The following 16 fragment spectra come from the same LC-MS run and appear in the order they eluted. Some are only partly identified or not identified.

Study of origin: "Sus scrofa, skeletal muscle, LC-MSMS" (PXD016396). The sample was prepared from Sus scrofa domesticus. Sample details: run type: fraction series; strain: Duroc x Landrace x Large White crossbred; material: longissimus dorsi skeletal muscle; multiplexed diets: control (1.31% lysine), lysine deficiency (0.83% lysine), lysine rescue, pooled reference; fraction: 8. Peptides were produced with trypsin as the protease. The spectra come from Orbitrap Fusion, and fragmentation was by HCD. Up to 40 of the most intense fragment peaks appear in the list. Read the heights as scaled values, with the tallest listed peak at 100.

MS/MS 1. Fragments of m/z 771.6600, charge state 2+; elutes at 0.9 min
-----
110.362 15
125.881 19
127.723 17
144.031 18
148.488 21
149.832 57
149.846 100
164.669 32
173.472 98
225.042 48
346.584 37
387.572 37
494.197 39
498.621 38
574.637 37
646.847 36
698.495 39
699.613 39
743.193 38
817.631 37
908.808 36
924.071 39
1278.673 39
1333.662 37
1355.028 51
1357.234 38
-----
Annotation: none made
Interpretation: unknown
Observed mass: 1541.305 Da

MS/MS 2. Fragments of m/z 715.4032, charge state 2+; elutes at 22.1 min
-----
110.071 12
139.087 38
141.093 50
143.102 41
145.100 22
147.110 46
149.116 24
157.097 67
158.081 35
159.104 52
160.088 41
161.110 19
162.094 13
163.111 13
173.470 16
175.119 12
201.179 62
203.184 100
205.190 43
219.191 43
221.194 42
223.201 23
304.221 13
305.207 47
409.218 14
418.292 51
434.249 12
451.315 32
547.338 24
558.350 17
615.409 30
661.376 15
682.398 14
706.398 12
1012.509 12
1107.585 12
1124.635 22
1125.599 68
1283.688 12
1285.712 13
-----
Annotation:
- 305.21: intact tag
- 418.29: b1
- 451.32: y1
- 547.34: b2
- 661.38: b3
- 682.40: y4
- 706.40: p-H2O^2+
- 1012.51: y7
Interpretation: (itraq8)-LENSSGSK(itraq8)
Estimated probability: 0.45
Not ruled out: (itraq8)-IENSSGSK(itraq8) (prob. 0.45)
These differ only by I and L, which have the same mass.
Observed mass: 1428.792 Da

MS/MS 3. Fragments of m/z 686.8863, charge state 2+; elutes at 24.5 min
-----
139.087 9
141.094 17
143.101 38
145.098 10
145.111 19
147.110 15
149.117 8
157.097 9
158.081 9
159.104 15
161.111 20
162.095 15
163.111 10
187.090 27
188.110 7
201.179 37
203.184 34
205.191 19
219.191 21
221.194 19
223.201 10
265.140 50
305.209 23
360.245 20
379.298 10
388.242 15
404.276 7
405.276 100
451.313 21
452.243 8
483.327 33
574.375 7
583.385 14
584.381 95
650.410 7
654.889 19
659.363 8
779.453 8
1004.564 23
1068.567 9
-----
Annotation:
- 451.31: y1
- 452.24: b1
- 650.41: y3
- 654.89: p-CH4SO^2+
- 659.36: b4-CH4SO
- 779.45: y4
Interpretation: (itraq8)-M(ox)AAEAQK(itraq8)
Estimated probability: 0.90
Modified residues: an iTRAQ 8-plex tag on the N-terminus, oxidation on M1 and an iTRAQ 8-plex tag on K7; Bonds covered: 4 of 6; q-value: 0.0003; Observed mass: 1371.758 Da; Residues the ladder does not order: A5-Q6

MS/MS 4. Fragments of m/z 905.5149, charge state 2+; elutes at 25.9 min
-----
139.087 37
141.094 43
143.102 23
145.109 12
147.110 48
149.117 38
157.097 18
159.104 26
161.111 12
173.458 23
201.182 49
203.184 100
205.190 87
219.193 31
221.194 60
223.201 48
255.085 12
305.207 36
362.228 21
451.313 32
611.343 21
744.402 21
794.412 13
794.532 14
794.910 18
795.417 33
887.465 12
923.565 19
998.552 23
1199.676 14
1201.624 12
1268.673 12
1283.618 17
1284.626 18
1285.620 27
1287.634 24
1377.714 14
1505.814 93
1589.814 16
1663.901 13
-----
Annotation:
- 305.21: intact tag
- 362.23: b1
- 451.31: y1
- 611.34: y2
- 794.53: b2
- 887.47: y4
- 923.57: b3
- 1199.68: b5
Interpretation: (itraq8)-GK(itraq8)EFEC(cam)K(itraq8)
Estimated probability: 0.90
Modified residues: an iTRAQ 8-plex tag on the N-terminus, an iTRAQ 8-plex tag on K2, carbamidomethylation on C6 and an iTRAQ 8-plex tag on K7; Bonds covered: 5 of 6; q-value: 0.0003; Observed mass: 1809.015 Da; Residues the ladder does not order: F4-E5

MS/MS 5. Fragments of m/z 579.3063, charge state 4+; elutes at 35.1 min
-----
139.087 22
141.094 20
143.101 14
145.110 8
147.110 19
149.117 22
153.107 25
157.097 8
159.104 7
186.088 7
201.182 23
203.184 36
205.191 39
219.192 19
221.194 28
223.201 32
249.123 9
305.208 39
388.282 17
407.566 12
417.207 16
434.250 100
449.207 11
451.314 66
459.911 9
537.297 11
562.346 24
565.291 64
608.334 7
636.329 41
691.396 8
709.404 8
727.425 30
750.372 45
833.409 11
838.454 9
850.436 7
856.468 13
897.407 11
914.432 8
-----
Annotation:
- 186.09: int. AN
- 434.25: b1
- 451.31: y1
- 537.30: a2
- 562.35: y2-H2O
- 565.29: b2
- 608.33: a3
- 636.33: b3
- 709.40: y6^2+
- 727.43: y3
- 750.37: b4
- 833.41: b5-CH4SO
- 838.45: y4-H2O
- 856.47: y4
- 897.41: b5
Interpretation: (itraq8)-EMANM(ox)K(itraq8)EEFEK(itraq8)
Estimated probability: 0.99
Modified residues: an iTRAQ 8-plex tag on the N-terminus, oxidation on M5, an iTRAQ 8-plex tag on K6 and an iTRAQ 8-plex tag on K11; Bonds covered: 8 of 10; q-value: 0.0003; Observed mass: 2313.196 Da; Residues the ladder does not order: K6-E7, F9-E10

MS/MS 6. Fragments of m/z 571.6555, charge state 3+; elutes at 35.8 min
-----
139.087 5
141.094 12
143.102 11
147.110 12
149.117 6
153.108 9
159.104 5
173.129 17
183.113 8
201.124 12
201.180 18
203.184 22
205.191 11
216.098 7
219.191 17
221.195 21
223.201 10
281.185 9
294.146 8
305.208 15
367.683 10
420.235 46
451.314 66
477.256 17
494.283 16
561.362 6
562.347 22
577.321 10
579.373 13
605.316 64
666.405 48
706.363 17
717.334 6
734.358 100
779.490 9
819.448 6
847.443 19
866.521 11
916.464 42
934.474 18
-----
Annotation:
- 173.13: int. LS-CO
- 183.11: int. LS-H2O
- 201.12: int. LS
- 216.10: int. SQ
- 420.24: b1
- 451.31: y1
- 477.26: b2
- 561.36: y2-H2O
- 562.35: y2-NH3
- 577.32: a3
- 579.37: y2
- 605.32: b3
- 666.41: y3
- 706.36: a4
- 717.33: b4-NH3
- 734.36: b4
- 779.49: y4
- 819.45: a5
- 847.44: b5
- 866.52: y5
- 916.46: b6-H2O
- 934.47: b6
Interpretation: (itraq8)-DGQELSLSQK(itraq8)
Estimated probability: 0.99
Modified residues: an iTRAQ 8-plex tag on the N-terminus and an iTRAQ 8-plex tag on K10; Bonds covered: 9 of 9; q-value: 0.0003; Organism: Sus scrofa; Observed mass: 1711.945 Da; Residues the ladder does not order: none

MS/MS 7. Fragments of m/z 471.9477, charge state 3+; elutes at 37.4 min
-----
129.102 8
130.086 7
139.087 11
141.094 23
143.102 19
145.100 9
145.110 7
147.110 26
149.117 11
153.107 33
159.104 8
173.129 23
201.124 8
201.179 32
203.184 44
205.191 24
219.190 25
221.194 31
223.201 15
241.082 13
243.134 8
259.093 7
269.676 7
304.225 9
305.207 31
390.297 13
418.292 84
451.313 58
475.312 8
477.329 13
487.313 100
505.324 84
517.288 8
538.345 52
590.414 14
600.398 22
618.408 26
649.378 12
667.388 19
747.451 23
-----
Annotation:
- 269.68: y2^2+
- 305.21: intact tag
- 390.30: a1
- 418.29: b1
- 451.31: y1
- 477.33: a2
- 487.31: b2-H2O
- 505.32: b2
- 538.35: y2
- 590.41: a3
- 600.40: b3-H2O
- 618.41: b3
- 649.38: y3-H2O
- 667.39: y3
- 747.45: b4
Interpretation: (itraq8)-LSLEESK(itraq8)
Estimated probability: 0.80
Not ruled out: (itraq8)-LSIEESK(itraq8) (prob. 0.15)
These differ only by I and L, which have the same mass.
Observed mass: 1412.821 Da

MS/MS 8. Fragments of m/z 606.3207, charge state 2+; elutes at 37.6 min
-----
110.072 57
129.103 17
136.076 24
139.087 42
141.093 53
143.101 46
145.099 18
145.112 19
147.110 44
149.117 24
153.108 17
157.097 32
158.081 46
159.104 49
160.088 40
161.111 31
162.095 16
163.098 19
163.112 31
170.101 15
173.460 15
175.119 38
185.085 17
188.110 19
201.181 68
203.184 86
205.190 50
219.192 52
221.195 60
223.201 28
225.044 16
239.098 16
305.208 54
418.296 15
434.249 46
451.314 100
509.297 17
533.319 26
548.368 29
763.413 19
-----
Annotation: none made
Interpretation: unassigned
Observed mass: 1210.627 Da

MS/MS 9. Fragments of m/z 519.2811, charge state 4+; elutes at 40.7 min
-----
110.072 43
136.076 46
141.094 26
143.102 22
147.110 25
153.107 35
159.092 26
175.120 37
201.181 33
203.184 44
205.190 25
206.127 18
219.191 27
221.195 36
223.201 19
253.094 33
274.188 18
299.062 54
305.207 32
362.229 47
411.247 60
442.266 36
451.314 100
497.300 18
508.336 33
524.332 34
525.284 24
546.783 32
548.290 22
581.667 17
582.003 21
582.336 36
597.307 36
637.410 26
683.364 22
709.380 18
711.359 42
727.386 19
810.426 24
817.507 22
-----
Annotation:
- 110.07: imm. H
- 136.08: imm. Y
- 175.12: y1
- 206.13: y3^2+
- 274.19: y2
- 362.23: b1
- 411.25: y3
- 497.30: a2
- 524.33: y4
- 546.78: b7^2+
- 597.31: b8^2+
- 637.41: y5
- 709.38: b4-H2O
- 727.39: b4
- 817.51: y7-CH4SO
Interpretation: (itraq8)-GYTTIHDTPM(ox)LLHVR
Estimated probability: 0.99
Modified residues: an iTRAQ 8-plex tag on the N-terminus and oxidation on M10; Bonds covered: 9 of 14; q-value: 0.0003; Observed mass: 2073.095 Da; Residues the ladder does not order: Y2-T4, I5-D7, P9-M10

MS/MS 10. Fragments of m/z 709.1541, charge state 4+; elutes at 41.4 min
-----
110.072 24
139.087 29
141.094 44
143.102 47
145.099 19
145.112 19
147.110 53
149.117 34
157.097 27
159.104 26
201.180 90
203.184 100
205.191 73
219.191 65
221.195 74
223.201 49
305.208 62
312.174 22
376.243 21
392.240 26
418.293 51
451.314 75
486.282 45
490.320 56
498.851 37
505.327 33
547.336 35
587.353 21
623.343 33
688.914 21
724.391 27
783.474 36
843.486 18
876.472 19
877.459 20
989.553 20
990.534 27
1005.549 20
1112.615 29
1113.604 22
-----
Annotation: none made
Interpretation: none found
Observed mass: 2832.587 Da

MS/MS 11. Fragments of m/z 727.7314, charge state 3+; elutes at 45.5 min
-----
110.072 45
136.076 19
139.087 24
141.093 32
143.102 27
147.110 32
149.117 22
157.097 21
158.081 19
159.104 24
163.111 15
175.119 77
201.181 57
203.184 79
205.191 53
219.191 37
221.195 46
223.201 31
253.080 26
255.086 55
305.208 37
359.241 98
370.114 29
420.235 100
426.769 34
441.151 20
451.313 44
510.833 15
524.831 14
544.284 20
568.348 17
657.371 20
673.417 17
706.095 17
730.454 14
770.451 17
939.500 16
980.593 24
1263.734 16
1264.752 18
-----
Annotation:
- 420.24: b1
- 451.31: y1
- 939.50: b5
Interpretation: (itraq8)-DWSFVDK(itraq8)DEK(itraq8)
Estimated probability: 0.90
Modified residues: an iTRAQ 8-plex tag on the N-terminus, an iTRAQ 8-plex tag on K7 and an iTRAQ 8-plex tag on K10; Bonds covered: 3 of 9; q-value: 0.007; Observed mass: 2180.172 Da; Residues the ladder does not order: W2-V5, D6-E9

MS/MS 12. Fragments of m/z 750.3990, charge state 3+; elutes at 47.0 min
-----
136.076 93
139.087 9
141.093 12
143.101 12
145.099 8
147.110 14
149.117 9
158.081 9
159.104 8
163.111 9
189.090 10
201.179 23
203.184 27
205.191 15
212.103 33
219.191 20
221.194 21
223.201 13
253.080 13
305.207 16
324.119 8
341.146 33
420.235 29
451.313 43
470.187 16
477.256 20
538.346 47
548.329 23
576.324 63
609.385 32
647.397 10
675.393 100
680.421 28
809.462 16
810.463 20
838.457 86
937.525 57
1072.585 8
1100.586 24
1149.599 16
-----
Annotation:
- 136.08: imm. Y
- 212.10: int. PN
- 341.15: int. PNE
- 420.24: b1
- 451.31: y1
- 470.19: int. PNEE
- 477.26: b2
- 538.35: y2
- 548.33: a3
- 576.32: b3
- 609.39: y3
- 647.40: a4
- 675.39: b4
- 680.42: y4
- 809.46: y5
- 810.46: a5
- 838.46: b5
- 937.53: b6
- 1072.59: a7
- 1100.59: b7
- 1149.60: y8
Interpretation: (itraq8)-DGVVYVYPNEEAASK(itraq8)
Estimated probability: 0.99
Modified residues: an iTRAQ 8-plex tag on the N-terminus and an iTRAQ 8-plex tag on K15; Bonds covered: 12 of 14; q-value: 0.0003; Observed mass: 2248.175 Da; Residues the ladder does not order: P8-E10

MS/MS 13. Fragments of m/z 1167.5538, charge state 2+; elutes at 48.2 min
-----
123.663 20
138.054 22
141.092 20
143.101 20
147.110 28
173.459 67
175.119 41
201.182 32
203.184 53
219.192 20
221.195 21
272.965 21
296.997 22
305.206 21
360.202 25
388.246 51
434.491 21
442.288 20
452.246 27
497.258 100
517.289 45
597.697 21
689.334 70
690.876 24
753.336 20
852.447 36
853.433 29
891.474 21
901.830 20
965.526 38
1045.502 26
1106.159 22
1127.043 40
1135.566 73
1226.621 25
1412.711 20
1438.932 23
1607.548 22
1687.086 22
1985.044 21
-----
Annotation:
- 175.12: y1
- 360.20: y3
- 452.25: b1
- 497.26: y4
- 517.29: b2-CH4SO
- 753.34: b4
- 852.45: y7
- 965.53: y8
- 1135.57: p-CH4SO^2+
Interpretation: (itraq8)-M(ox)EGDLNEMEIQLNHANR
Estimated probability: 0.90
Modified residues: an iTRAQ 8-plex tag on the N-terminus and oxidation on M1; Bonds covered: 7 of 16; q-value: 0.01; Observed mass: 2333.093 Da; Residues the ladder does not order: E2-D4, L5-E9, Q11-N13, A15-N16

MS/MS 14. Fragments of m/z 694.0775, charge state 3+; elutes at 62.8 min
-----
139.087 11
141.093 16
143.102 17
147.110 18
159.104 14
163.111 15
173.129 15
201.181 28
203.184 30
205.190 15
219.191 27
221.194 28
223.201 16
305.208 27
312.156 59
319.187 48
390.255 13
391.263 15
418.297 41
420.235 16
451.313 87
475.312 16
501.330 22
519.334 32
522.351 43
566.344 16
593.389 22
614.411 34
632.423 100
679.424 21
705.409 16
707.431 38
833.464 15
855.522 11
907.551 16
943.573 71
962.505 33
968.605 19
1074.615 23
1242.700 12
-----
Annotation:
- 312.16: int. PVD
- 418.30: b1
- 451.31: y1
- 501.33: b2-H2O
- 519.33: b2
- 522.35: y2
- 593.39: y3
- 614.41: b3-H2O
- 632.42: b3
- 707.43: y4
- 907.55: y6
- 943.57: b6
- 1074.62: b7
- 1242.70: b9-H2O
Interpretation: (itraq8)-ITIPVDMVSINAAK(itraq8)
Estimated probability: 0.99
Modified residues: an iTRAQ 8-plex tag on the N-terminus and an iTRAQ 8-plex tag on K14; Bonds covered: 10 of 13; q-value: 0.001; Observed mass: 2079.211 Da; Residues the ladder does not order: P4-D6, S9-I10

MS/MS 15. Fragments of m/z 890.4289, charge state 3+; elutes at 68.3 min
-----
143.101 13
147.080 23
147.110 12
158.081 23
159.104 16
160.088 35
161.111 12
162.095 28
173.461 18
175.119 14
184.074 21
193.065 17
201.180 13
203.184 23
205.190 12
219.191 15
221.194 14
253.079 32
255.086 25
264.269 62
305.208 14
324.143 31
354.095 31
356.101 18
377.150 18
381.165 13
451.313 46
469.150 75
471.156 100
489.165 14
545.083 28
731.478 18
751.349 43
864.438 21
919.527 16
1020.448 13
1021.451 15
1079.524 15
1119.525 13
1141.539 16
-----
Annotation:
- 175.12: y1
- 751.35: b4
- 864.44: b5
- 1020.45: y8
- 1021.45: y8 13C
- 1079.52: b7
- 1119.53: y9
Interpretation: (itraq8)-MEADLSQLQTEVEEAVQEC(cam)R
Estimated probability: 0.90
Modified residues: an iTRAQ 8-plex tag on the N-terminus and carbamidomethylation on C19; Bonds covered: 6 of 19; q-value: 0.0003; Observed mass: 2668.265 Da; Residues the ladder does not order: M1-D4, S6-Q7, L8-E11, E13-C19

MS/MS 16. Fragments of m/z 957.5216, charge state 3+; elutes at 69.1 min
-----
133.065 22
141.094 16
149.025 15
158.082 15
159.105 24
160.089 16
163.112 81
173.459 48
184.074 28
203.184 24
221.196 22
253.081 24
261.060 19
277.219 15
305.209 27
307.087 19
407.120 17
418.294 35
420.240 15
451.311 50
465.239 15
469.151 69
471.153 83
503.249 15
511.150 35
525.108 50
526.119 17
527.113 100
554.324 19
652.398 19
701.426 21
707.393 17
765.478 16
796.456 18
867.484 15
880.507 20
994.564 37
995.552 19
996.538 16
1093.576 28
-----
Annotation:
- 418.29: b1
- 451.31: y1
- 652.40: b3
- 765.48: b4
- 796.46: y5
- 867.48: y6
- 880.51: b5
- 994.56: b6
- 996.54: y7
- 1093.58: y8
Interpretation: (itraq8)-ISFIDNIATLQLGSPEASNSGK(itraq8)
Estimated probability: 0.90
Modified residues: an iTRAQ 8-plex tag on the N-terminus and an iTRAQ 8-plex tag on K22; Bonds covered: 10 of 21; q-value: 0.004; Observed mass: 2869.543 Da; Residues the ladder does not order: S2-F3, I7-S14, S18-G21